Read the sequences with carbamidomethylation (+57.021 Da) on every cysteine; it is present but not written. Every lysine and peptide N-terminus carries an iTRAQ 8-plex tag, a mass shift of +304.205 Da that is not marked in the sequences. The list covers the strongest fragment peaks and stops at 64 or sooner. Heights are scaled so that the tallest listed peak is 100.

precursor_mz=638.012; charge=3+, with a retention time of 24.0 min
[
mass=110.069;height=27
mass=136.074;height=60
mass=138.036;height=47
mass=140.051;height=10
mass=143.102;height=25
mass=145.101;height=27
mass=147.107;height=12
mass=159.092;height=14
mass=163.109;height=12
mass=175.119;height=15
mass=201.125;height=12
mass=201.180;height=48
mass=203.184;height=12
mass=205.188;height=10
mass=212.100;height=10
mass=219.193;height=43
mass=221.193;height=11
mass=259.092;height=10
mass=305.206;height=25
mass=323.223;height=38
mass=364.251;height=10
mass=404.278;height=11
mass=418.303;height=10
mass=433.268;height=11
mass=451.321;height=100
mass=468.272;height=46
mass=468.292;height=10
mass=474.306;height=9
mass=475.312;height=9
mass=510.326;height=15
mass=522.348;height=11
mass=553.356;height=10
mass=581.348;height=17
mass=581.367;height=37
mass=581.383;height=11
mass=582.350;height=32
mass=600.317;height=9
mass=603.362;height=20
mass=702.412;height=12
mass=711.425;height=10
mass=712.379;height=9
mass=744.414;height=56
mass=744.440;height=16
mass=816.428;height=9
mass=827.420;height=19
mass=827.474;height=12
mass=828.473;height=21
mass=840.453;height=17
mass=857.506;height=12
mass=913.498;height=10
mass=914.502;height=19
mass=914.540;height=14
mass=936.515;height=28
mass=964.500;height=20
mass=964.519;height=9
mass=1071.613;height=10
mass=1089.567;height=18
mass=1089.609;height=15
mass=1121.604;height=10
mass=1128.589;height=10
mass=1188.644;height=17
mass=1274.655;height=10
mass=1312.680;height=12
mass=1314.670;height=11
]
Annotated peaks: [(451.321, "y1 +K"), (582.350, "y2 +M"), (840.453, "y4 +EE"), (468.272, "b1 +Y"), (581.367, "b2 +I"), (744.414, "b3 +Y"), (857.506, "b4 +I"), (1314.670, "y8-NH3"), (1312.680, "b8-H2O"), (553.356, "a2"), (136.074, "immonium Y")]
ID: YIYISQEEMK (99%)
Modified residues: only the fixed ones
Molecular formula: C73[13C]14H138N18[15N]2O25S
Explained intensity: 31%
Backbone bonds with an ion: 7 of 9
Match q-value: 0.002
Stretches of unproven order: S5-Q6

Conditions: Organism(s): Arachis hypogaea. Experimental condition: run type: fraction series; material: shell; extract: high-pH reversed-phase peptide fraction; itraq channels: mixed treatment conditions. Proteolytic enzyme: trypsin. MS/MS acquired on TripleTOF 5600.